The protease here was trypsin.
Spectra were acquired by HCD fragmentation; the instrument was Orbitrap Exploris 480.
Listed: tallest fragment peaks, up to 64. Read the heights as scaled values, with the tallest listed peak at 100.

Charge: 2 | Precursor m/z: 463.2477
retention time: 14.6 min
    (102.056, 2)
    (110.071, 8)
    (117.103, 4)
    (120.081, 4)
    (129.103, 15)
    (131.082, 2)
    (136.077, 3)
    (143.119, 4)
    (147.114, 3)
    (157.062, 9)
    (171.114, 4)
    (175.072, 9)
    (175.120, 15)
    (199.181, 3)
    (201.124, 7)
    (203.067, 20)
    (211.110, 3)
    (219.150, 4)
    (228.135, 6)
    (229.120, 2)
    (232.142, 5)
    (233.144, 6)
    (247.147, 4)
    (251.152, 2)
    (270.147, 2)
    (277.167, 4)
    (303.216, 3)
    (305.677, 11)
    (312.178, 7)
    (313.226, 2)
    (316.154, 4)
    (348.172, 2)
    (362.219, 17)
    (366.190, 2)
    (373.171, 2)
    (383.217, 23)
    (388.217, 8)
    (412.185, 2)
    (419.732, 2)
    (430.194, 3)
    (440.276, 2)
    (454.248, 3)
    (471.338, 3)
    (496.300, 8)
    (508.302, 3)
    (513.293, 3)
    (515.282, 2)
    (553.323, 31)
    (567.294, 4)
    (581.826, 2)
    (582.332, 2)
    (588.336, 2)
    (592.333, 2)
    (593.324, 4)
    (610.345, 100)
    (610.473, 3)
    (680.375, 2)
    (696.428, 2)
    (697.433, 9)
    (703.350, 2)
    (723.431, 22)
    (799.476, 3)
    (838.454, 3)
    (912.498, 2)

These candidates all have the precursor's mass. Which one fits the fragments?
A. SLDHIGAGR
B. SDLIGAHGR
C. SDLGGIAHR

The answer is C, SDLGGIAHR.

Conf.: very high
Matched peaks: 175.120 (y1); 312.178 (y2); 383.217 (y3); 496.300 (y4); 553.323 (y5); 277.167 (y5++); 610.345 (y6); 305.677 (y6++); 723.431 (y7); 362.219 (y7++); 838.454 (y8); 419.732 (y8++); 203.067 (b2); 316.154 (b3); 373.171 (b4); 430.194 (b5); 366.190 (y3-NH3); 593.324 (y6-NH3); 412.185 (b5-H2O); 175.072 (a2); 454.248 (parent-H2O++); 143.119 (internal-LG-CO); 171.114 (internal-LG); 201.124 (internal-DL-CO); 228.135 (internal-LGG); 229.120 (internal-DL); 110.071 (immonium H)